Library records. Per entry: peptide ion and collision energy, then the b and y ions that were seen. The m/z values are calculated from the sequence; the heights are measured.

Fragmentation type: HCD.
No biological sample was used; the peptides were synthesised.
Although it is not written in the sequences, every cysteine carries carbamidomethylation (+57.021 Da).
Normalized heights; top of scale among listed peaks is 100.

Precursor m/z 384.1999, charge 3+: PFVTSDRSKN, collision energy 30
245.13	51	b2
252.65	76	y4++
310.16	6	y5++
344.20	14	b3
348.19	5	y3
353.68	26	y6++
404.20	66	y7++
445.24	7	b4
453.74	25	y8++
504.29	48	y4
509.77	2	b9++
527.27	15	y9++
532.28	2	b5
619.32	28	y5
647.30	3	b6
706.35	57	y6
807.40	100	y7
906.46	7	y8

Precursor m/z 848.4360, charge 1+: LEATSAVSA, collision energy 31
177.09	17	y2
243.13	100	b2
314.17	79	b3
415.22	32	b4
502.25	28	b5
573.29	74	b6
672.36	30	b7

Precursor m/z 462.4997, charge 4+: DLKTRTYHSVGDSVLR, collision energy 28
175.12	26	y1
237.66	5	y4++
288.20	45	y2
339.18	11	b8+++
368.19	20	b9+++
387.27	19	y3
401.22	15	b10+++
416.73	5	y8++
420.22	12	b11+++
458.57	24	b12+++
474.30	39	y4
485.26	7	y9++
487.58	6	b13+++
497.60	8	y13+++
508.27	50	b8++
540.29	31	y14+++
551.79	52	b9++
577.99	7	y15+++
589.33	15	y5
601.32	9	b10++
629.83	16	b11++
646.35	100	y6
687.34	8	b12++
730.86	12	b13++
745.42	9	y7

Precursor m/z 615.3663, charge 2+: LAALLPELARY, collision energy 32
182.08	2	y1
185.13	26	b2
256.17	56	b3
338.18	1	y2
369.25	42	b4
374.70	11	y6++
409.22	2	y3
431.25	3	y7++
482.33	5	b5
522.30	4	y4
651.35	2	y5
748.40	100	y6
861.48	20	y7
974.57	7	y8
1045.60	8	y9
1116.64	2	y10

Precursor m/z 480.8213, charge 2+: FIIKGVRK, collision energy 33
147.11	7	y1
261.16	42	b2
294.20	10	y5++
303.21	2	y2
350.75	23	y6++
374.24	1	b3
402.28	2	y3
407.29	11	y7++
459.30	74	y4
587.40	71	y5
700.48	100	y6
813.57	6	y7

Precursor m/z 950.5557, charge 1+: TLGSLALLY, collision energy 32
182.08	19	y1
215.14	53	b2
272.16	50	b3
295.17	34	y2
359.19	25	b4
472.28	25	b5
543.31	100	b6
656.40	69	b7

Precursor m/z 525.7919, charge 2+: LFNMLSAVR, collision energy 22
175.12	6	y1
261.16	44	b2
274.19	3	y2
345.22	8	y3
375.20	26	b3
395.72	8	y7++
432.26	38	y4
469.25	9	y8++
506.24	10	b4
545.34	40	y5
619.33	8	b5
676.38	23	y6
706.36	2	b6
790.42	100	y7
876.46	1	b8
937.49	12	y8

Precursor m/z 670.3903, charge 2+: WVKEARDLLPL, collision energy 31
229.15	100	y2
286.15	6	b2
342.24	2	y3
414.25	2	b3
443.23	3	b7++
499.77	5	b8++
527.82	12	y9++
543.29	2	b4
556.32	15	b9++
577.35	3	y10++
604.84	4	b10++
797.49	6	y7
885.46	2	b7
926.53	10	y8
998.54	6	b8
1054.63	20	y9
1111.63	54	b9
1153.69	3	y10

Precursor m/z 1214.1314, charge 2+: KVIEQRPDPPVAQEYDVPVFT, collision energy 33
228.17	2	b2
267.13	38	y2
341.25	3	b3
366.20	2	y3
463.26	62	y4
470.30	3	b4
562.32	8	y5
580.82	1	b10++
630.36	3	b11++
665.88	3	b12++
729.91	7	b13++
754.46	10	b6
794.43	12	b14++
875.96	5	b15++
933.47	32	b16++
966.54	100	b8
983.01	24	b17++
1031.53	6	b18++
1063.59	2	b9
1081.07	5	b19++
1154.60	2	b20++
1259.71	4	b11
1330.75	2	b12
1461.73	2	y13

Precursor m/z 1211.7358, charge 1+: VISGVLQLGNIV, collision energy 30
213.16	14	b2
357.21	87	b4
456.28	100	b5
515.32	10	y5
569.37	50	b6
643.38	15	y6
697.42	79	b7
756.46	7	y7
810.51	41	b8
867.53	13	b9
981.57	20	b10
1094.66	29	b11

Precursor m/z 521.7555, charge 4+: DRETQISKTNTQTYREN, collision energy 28
133.06	17	y1
291.14	2	y4++
315.65	13	b5++
341.66	7	y5++
372.19	4	b6++
401.18	9	b3
418.20	13	y3
425.55	6	b11+++
456.21	4	y7++
501.92	4	b13+++
502.23	24	b4
581.27	41	y4
587.30	22	b10++
627.81	4	y10++
630.28	54	b5
637.82	19	b11++
651.32	4	b16+++
671.32	30	y11++
682.32	100	y5
701.85	9	b12++
727.87	22	y12++
743.37	15	b6
810.37	7	y6
830.40	9	b7
842.42	9	y14++
911.42	7	y7

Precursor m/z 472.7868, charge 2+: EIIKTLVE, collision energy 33
148.06	100	y1
243.13	12	b2
247.13	24	y2
356.22	2	b3
461.26	3	y4
484.31	4	b4
585.36	5	b5
589.36	20	y5
698.44	5	b6
702.44	17	y6
797.51	1	b7

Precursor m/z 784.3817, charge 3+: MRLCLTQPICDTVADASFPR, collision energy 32
175.12	5	y1
201.12	4	b3++
272.17	13	y2
388.20	6	b6++
419.24	5	y3
452.23	8	b7++
500.76	11	b8++
506.27	10	y4
561.26	6	b4
577.31	33	y5
674.35	15	b5
692.34	28	y6
724.85	10	y13++
745.35	5	b12++
763.37	78	y7
775.40	13	b6
862.44	23	y8
903.45	100	b7
963.49	17	y9
1078.52	20	y10
1113.59	21	b9
1238.55	40	y11
1273.62	2	b10
1448.68	7	y13